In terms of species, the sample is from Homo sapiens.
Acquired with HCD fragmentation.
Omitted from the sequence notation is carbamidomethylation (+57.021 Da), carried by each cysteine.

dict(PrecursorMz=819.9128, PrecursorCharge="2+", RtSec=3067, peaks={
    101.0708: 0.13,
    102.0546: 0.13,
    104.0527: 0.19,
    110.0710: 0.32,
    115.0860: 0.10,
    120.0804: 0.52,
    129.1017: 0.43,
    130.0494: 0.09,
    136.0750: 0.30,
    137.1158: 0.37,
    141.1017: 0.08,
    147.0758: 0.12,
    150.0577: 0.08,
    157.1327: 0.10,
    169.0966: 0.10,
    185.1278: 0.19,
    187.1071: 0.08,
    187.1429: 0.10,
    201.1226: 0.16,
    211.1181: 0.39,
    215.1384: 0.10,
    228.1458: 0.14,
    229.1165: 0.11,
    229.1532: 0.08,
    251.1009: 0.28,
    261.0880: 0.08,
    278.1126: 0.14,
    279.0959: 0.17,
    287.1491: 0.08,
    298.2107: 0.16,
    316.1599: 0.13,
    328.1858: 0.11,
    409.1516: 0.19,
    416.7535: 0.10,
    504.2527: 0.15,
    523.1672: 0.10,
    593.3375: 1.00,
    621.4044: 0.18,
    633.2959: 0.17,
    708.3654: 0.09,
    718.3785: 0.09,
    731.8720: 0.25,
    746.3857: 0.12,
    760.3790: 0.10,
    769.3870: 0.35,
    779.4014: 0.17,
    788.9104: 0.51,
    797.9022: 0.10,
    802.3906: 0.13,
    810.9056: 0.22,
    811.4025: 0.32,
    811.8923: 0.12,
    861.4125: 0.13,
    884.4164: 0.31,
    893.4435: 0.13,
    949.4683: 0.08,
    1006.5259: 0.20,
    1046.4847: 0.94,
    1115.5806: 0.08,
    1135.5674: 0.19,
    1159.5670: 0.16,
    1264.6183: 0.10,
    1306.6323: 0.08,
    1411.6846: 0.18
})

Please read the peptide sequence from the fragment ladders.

Given a precursor m/z of 819.9128 and a charge of 2+, the neutral mass equals 1637.811 Da.

Series: y; read from: C-terminus; start: water plus a proton (19.018):
y ion 593.3375: +574.3197 = an open gap
y ion 708.3654: +115.0279 = D
y ion 779.4014: +71.0360 = A
y ion 893.4435: +114.0421 = N
y ion 1006.5259: +113.0824 = L/I
y ion 1135.5674: +129.0415 = E
y ion 1264.6183: +129.0509 = E
y ion 1411.6846: +147.0663 = F
Difference between MH+ and the last y ion: 227.13 = a mass that would fit A + R, or L/I + N, or Q + V

b ladder, read from the N-terminal end, beginning with a proton (1.007):
b2 228.1458: +227.1385 = a mass that would fit A + R, or L/I + N, or Q + V
b4 504.2527: +276.1069 = a mass that would fit E + F
b5 633.2959: +129.0432 = E
b6 746.3857: +113.0898 = L/I
b ion 1046.4847: +300.0990 = an open gap
b ion 1159.5670: +113.0823 = L/I
b ion 1306.6323: +147.0653 = F
Remainder from the last b ion to MH+ minus water: 314.18 = a mass that would fit K + W

Together the steps give <gap 227.1385>FEELNADLF<gap 314.18>, with each open stretch written as its mass. L = Leu or Ile.

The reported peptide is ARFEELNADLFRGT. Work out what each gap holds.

AR accounts for the 227.1385 gap (calc. 227.138).
RGT accounts for the 314.18 gap (calc. 314.170).
Total: 1637.816 Da calculated, 1637.811 Da from the precursor.

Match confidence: 99%
Annotated peaks: y1-H2O = 102.0546, F immonium = 120.0804, DL-CO internal = 201.1226, b2-NH3 = 211.1181, b2 = 228.1458, DL internal = 229.1165, y3-NH3 = 316.1599, b4 = 504.2527, y5 = 593.3375, b5 = 633.2959, y6 = 708.3654, b12++ = 731.8720, b6 = 746.3857, b13++ = 760.3790, y7 = 779.4014, p-H2O++ = 810.9056, p-NH3++ = 811.4025, y8 = 893.4435, y9 = 1006.5259, b9 = 1046.4847, y10 = 1135.5674, b10 = 1159.5670, y11 = 1264.6183, b11 = 1306.6323, y12 = 1411.6846